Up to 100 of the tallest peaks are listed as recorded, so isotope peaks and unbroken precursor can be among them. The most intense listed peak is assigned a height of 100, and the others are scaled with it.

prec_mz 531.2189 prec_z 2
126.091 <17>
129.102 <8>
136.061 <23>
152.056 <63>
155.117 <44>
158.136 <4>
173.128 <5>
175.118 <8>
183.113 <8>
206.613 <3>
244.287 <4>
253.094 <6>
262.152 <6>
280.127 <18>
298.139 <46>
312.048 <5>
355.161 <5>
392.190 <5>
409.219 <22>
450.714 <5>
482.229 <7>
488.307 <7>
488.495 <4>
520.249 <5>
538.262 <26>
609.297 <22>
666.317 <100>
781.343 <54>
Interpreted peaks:
666.317 → y6
781.343 → y7
298.139 → b3-H3PO4
538.262 → y4
409.219 → y3
609.297 → y5
175.118 → y1
183.113 → b2-H3PO4
482.229 → parent-H3PO4++
253.094 → a2
262.152 → y2
392.190 → y3-NH3
520.249 → y4-H2O
355.161 → b4-H3PO4
What it could be:
* S(+79.97)LDGAEFSR [0.99]
Share of listed intensity explained: 60% | Bond coverage: 7 of 8 | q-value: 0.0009 | From protein: Band 4.1-like protein 1 (EPB41L1, Q9H4G0) | Residues: 430-438 | Taxon: Homo sapiens | Observed mass: 1060.423 Da | Residues the ladder does not order: S1-L2

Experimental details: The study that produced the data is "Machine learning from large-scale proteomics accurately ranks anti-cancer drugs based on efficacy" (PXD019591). This sample is of Homo sapiens origin. Sample details: material: cancer cell line. Digest: trypsin. Instrument for these spectra: Q Exactive Plus.